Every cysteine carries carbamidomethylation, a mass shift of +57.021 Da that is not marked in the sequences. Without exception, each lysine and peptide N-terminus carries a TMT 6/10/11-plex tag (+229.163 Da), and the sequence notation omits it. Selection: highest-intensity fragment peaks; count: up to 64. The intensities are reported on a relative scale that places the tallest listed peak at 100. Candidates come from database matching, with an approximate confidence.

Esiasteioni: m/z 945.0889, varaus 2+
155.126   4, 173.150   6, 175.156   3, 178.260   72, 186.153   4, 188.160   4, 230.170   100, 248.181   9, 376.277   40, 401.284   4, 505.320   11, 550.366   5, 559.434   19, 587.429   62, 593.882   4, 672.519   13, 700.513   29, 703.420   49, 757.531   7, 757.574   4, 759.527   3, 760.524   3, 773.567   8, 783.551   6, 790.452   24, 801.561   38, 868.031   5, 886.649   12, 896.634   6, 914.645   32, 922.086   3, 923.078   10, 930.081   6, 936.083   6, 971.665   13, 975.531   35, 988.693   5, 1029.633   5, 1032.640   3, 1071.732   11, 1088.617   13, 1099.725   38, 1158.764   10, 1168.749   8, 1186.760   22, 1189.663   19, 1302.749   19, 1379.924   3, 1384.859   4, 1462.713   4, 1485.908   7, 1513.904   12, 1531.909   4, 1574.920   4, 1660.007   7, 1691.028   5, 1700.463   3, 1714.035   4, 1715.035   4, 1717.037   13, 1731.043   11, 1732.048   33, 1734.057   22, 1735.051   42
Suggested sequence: KITIGQSPTEK
Conf.: very high, 99%
Modified residues: only the fixed ones; Theoretical neutral mass: 1888.1602 Da; Precursor error: +1.6 ppm; Explained intensity: 68%
Peak labels:
y1+: 376.277
y2+: 505.320
y4+: 703.420
y5+: 790.452
y7+: 975.531
y8+: 1088.617
y9+: 1189.663
y10+: 1302.749
b1+: 587.429
b2+: 700.513
b3+: 801.561
b4+: 914.645
b5+: 971.665
b6+: 1099.725
b6++: 550.366
b7+: 1186.760
b7++: 593.882
b9+: 1384.859
b10+: 1513.904
b3-H2O+: 783.551
b4-H2O+: 896.634
b7-H2O+: 1168.749
a1+: 559.434
a2+: 672.519
a3+: 773.567
a4+: 886.649
a6+: 1071.732
a7+: 1158.764
a10+: 1485.908
prec-H2O++: 936.083
whole tag: 230.170

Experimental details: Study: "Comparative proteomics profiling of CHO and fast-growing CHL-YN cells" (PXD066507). Sample from Cricetulus griseus. Conditions of this sample: tmt channels: CHO-K1-IgG cells, CHL-YN-IgG cells, lung tissue (triplicates); fraction: 24. The protease here was trypsin. Measured on Orbitrap Fusion Lumos (HCD).